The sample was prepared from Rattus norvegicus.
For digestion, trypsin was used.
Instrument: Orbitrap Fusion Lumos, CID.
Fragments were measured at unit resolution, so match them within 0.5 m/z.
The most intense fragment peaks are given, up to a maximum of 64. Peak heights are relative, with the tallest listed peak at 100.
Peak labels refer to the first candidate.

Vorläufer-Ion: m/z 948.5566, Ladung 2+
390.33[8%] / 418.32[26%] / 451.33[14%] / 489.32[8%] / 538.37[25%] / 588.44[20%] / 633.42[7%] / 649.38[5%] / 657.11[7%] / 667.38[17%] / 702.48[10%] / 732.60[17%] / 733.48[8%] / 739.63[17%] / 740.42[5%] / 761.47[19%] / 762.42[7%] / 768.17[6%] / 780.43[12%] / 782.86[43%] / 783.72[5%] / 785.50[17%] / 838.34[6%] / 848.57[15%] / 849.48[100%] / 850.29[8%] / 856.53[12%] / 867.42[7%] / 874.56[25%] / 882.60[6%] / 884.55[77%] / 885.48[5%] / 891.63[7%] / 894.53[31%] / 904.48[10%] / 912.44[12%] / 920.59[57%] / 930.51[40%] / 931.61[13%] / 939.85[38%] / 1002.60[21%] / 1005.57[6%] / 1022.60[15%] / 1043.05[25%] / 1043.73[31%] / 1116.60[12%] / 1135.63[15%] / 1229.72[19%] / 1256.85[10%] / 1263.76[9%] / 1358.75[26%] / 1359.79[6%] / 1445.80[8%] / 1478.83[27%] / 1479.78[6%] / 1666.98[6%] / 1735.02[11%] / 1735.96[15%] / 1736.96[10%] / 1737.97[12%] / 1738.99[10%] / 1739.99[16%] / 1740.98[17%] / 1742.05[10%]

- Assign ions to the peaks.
  y1 +K(+304.21)	451.33
y2 +S	538.37
y3 +E	667.38
y4 +L	780.43
y5 +N	894.53
y6 +Q	1022.60
y7 +L	1135.63
y8 +Q	1263.76
y10 +SQ	1478.83
b1 +(+304.21)-I	418.32
b3 +SQ	633.42
b4 +Q	761.47
b5 +L	874.56
b6 +Q	1002.60
b7 +N	1116.60
b8 +L	1229.72
b9 +E	1358.75
b10 +S	1445.80
y3-H2O	649.38
y6-NH3	1005.57
b5-H2O	856.53
a1	390.33
precursor-H2O(2+)	939.85
b9 13C	1359.79
y10 13C	1479.78

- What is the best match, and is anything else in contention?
  1. (+304.21)-ISQQLQNLESK(+304.21)	99%

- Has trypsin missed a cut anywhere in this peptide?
  None present.

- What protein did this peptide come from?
  Adhesion G-protein coupled receptor G1 (Adgrg1, Q8K3V3), residues 205 to 215 (shared; other genes: 1).

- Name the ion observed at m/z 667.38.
  m/z 667.38 is assigned as y3, that is, the last 3 residues (ESK), charge 1+.

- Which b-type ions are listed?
  b1, b3, b4, b5, b6, b7, b8, b9 and b10.